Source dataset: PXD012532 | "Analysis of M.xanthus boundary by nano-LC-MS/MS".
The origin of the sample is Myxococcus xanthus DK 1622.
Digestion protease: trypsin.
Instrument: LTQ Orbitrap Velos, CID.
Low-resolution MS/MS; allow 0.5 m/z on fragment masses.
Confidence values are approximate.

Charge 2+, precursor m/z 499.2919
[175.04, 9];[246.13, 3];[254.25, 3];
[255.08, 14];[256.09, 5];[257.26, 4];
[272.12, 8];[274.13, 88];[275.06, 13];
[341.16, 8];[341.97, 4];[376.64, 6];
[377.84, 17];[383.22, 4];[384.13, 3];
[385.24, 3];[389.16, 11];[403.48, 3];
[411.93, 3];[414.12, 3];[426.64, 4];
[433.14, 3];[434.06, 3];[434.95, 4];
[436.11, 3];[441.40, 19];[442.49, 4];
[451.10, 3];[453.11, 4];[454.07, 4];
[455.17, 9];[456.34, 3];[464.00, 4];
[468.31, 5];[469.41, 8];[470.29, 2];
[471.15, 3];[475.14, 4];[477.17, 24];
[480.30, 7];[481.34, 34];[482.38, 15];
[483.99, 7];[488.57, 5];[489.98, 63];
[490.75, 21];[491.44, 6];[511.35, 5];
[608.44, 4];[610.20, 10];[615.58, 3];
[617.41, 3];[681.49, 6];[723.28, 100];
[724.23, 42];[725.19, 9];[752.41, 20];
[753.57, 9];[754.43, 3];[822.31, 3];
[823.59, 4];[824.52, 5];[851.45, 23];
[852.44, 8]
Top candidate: RPEVQAAVK (0.99)
Modifications: none; Precursor mass error: -2.4 ppm; Matched intensity: 21%; Backbone bonds with an ion: 6 of 8; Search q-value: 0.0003; From protein: Long-chain-fatty-acid--CoA ligase (MXAN_2959, Q1D855); Residues: 549-557; Neutral mass: 996.569 Da; Residues whose order the peaks leave open: R1-P2, V4-Q5
Fragment ions: 246.13 = y2, 254.25 = b2, 383.22 = b3, 489.98 = precursor-H2O 2+, 610.20 = b5, 681.49 = b6, 752.41 = b7, 753.57 = b7 M+1, 824.52 = y8-NH3, 851.45 = b8, 852.44 = b8 M+1